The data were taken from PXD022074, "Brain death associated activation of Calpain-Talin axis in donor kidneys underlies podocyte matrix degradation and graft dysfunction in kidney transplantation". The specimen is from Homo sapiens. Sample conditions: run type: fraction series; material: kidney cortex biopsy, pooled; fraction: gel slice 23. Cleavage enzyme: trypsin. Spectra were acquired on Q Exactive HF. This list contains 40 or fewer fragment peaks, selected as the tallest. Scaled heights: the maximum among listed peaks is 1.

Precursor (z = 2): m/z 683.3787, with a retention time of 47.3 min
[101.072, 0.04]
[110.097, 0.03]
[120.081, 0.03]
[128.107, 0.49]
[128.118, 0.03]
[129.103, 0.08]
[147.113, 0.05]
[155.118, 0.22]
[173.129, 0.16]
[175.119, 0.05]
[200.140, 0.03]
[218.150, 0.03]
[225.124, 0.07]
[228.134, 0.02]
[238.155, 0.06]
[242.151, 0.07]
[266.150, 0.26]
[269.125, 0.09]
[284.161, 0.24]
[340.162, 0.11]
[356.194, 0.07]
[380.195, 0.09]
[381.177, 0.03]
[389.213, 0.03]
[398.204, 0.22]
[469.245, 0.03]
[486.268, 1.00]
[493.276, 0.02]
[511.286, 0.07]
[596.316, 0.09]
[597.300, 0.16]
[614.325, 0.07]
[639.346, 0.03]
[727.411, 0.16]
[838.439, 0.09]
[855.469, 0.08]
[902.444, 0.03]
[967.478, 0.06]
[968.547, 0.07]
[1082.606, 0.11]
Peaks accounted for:
  101.072 Q immonium
  128.107 a1
  129.103 y1-H2O
  147.113 y1
  200.140 y2-H2O
  218.150 y2
  228.134 internal-NL
  242.151 internal-LQ
  266.150 b2-H2O
  269.125 internal-PGN
  284.161 b2
  340.162 internal-PGNA
  356.194 internal-QNL
  380.195 b3-H2O
  381.177 b3-NH3
  389.213 y4
  398.204 b3
  469.245 y5-NH3
  486.268 y5
  493.276 b4-H2O
  511.286 b4
  597.300 y6-NH3
  614.325 y6
  639.346 b5
  727.411 y7
  838.439 y8-NH3
  855.469 y8
  968.547 y9
Peptide matches:
* [Acetyl]-LQNLQLQPGNAK | 85%
Molecular formula: C59H100N18O19
Bonds covered: 9 of 11
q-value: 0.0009
Protein's organism: Homo sapiens